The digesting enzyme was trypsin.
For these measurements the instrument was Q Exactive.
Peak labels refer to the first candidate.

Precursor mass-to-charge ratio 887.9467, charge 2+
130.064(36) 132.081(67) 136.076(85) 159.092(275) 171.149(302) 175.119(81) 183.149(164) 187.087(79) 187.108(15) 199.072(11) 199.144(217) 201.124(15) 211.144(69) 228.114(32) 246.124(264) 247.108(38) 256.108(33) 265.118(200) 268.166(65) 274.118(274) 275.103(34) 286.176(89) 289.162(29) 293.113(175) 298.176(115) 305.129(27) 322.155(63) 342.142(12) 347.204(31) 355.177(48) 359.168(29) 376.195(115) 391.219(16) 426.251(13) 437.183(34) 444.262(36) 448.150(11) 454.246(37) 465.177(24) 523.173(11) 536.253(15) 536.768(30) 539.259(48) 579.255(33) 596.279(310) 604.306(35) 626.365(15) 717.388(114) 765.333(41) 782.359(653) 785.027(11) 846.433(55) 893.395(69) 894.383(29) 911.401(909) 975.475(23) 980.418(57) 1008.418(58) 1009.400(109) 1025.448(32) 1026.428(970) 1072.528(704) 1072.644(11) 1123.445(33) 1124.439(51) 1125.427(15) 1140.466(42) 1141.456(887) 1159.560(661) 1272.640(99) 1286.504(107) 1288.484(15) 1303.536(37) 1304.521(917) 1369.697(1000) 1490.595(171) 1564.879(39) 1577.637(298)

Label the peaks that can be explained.
  136.076 Y immonium
  175.119 y1
  265.118 a2
  275.103 b2-H2O
  293.113 b2
  298.176 PIS internal
  347.204 y3
  536.768 y9++
  604.306 y5
  717.388 y6
  846.433 y7
  975.475 y8
  1072.528 y9
  1159.560 y10
  1272.640 y11
  1369.697 y12

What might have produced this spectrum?
EYIPISPEELQEATR
Est. probability: 0.99
Another precursor seems to contribute: VVSWYDNEWGYSNR (2+, m/z 887.90): b2 199.144, b3 286.176, y2 289.162, y3 376.195, y4 539.259, y5 596.279, y6 782.359, y7 911.401, y8 1025.448, y9 1140.466, y10 1303.536